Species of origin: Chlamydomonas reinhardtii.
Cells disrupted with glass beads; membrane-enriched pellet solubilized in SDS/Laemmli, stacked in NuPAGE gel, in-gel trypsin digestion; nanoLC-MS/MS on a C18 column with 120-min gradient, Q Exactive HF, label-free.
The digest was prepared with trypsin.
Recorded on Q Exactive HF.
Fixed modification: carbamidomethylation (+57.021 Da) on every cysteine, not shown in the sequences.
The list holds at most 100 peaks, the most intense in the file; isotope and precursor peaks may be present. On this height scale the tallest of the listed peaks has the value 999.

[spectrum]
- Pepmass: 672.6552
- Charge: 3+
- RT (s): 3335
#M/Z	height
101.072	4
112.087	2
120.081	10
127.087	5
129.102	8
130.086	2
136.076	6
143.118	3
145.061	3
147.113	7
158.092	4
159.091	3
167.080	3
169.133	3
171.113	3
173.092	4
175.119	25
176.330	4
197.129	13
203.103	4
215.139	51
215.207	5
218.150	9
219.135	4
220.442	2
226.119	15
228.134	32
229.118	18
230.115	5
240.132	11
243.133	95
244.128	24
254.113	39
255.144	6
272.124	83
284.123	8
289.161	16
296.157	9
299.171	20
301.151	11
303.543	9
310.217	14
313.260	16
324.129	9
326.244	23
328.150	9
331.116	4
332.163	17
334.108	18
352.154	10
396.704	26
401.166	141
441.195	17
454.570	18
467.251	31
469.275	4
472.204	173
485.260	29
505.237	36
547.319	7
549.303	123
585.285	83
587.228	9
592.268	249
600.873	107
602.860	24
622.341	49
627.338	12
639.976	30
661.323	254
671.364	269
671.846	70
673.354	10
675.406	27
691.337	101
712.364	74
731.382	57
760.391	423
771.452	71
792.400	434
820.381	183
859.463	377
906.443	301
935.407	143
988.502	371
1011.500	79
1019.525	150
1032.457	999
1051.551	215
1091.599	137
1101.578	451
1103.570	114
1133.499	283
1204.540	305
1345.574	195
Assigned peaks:
- immonium Q, 101.07
- immonium R-NH3, 112.09
- a2, 145.06
- y1-NH3, 158.09
- y1, 175.12
- a3, 244.13
- b3-H2O, 254.11
- b3, 272.12
- y2, 289.16
- internal-VQA, 299.17
- internal-QAT, 301.15
- b4, 401.17
- internal-PDEV, 441.20
- b5, 472.20
- y4, 505.24
- b6, 585.29
- y5, 592.27
- y6, 691.34
- y7, 820.38
- y8, 935.41
- y9, 1032.46
- y10, 1133.50
- y11, 1204.54
Suggested sequence: [+27.9949]-GSVEAIVQATPDEVSSENR
Confidence: likely
Neutral mass: 2014.944 Da